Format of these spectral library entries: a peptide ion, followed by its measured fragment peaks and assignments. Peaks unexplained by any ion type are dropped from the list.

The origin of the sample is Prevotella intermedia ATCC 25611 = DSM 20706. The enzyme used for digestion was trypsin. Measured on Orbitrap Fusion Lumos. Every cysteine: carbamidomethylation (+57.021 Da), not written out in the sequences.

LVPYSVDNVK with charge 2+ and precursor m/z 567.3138
BEGIN PEAKS
86.096 : 63 = Imm-L/I
129.102 : 39 = y1-H2O
130.086 : 20 = y1-NH3
136.076 : 46 = Imm-Y
147.113 : 39 = y1
185.165 : 65 = a2
213.160 : 14 = b2
233.128 : 53 = int. PY-CO
261.124 : 22 = int. PY
452.232 : 19 = y8-H2O^2+
461.238 : 95 = y8^2+
475.250 : 12 = y4
562.252 : 15 = int. PYSVD
574.321 : 12 = y5
661.353 : 100 = y6
824.417 : 66 = y7
921.470 : 51 = y8
END PEAKS
Match probability: 99%

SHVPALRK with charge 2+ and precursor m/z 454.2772
BEGIN PEAKS
84.080 : 3 = Imm-K-NH3
86.096 : 1 = Imm-L/I
110.071 : 3 = Imm-H
129.102 : 14 = y1-H2O
130.086 : 1 = y1-NH3
147.113 : 2 = y1
169.097 : 2 = int. PA
197.103 : 8 = a2
207.087 : 3 = b2-H2O
209.139 : 3 = int. HV-CO
225.098 : 100 = b2
237.134 : 3 = int. HV
282.181 : 1 = int. PAL
286.187 : 1 = y2-NH3
306.156 : 5 = b3-H2O
324.166 : 29 = b3
399.271 : 1 = y3-NH3
410.761 : 1 = y7^2+
438.281 : 4 = int. PALR
487.334 : 1 = y4
567.361 : 6 = y5-NH3
584.387 : 72 = y5
666.431 : 1 = y6-NH3
683.455 : 21 = y6
END PEAKS
Match probability: 99%

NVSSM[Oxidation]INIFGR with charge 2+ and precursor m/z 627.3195
BEGIN PEAKS
120.081 : 16 = Imm-F
175.119 : 13 = y1
186.124 : 100 = a2
214.118 : 29 = b2
232.140 : 12 = y2
283.141 : 6 = b3-H2O
301.151 : 6 = b3
322.107 : 6 = int. SSM[Oxidation]
379.209 : 16 = y3
492.292 : 5 = y4
606.336 : 24 = y5
719.419 : 23 = y6
866.455 : 8 = y7
889.487 : 16 = y8-CH4SO
953.488 : 11 = y8
976.519 : 80 = y9-CH4SO
1040.517 : 46 = y9
END PEAKS
Match probability: 99%

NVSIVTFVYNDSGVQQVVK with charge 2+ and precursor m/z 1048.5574
BEGIN PEAKS
120.081 : 37 = Imm-F
129.102 : 66 = y1-H2O
130.086 : 24 = y1-NH3
136.076 : 53 = Imm-Y
147.113 : 36 = y1
173.129 : 20 = int. SI-CO
186.124 : 48 = a2
200.139 : 15 = int. VQ-CO
201.124 : 42 = int. SI
214.118 : 57 = b2
226.119 : 28 = int. SGV-H2O
228.134 : 23 = int. VQ
244.130 : 11 = int. SGV
246.181 : 11 = y2
249.124 : 13 = int. TF
257.125 : 14 = int. QQ
283.140 : 100 = b3-H2O
301.151 : 22 = b3
348.192 : 14 = int. VTF
396.225 : 43 = b4-H2O
473.308 : 18 = y4
601.369 : 34 = y5
743.407 : 12 = b7-H2O
757.460 : 15 = y7
844.490 : 40 = y8
1073.557 : 35 = y10
1236.624 : 51 = y11
1335.691 : 32 = y12
1482.766 : 21 = y13
1566.778 : 13 = y14-NH3
1583.804 : 43 = y14
1682.870 : 15 = y15
END PEAKS
Match probability: 99%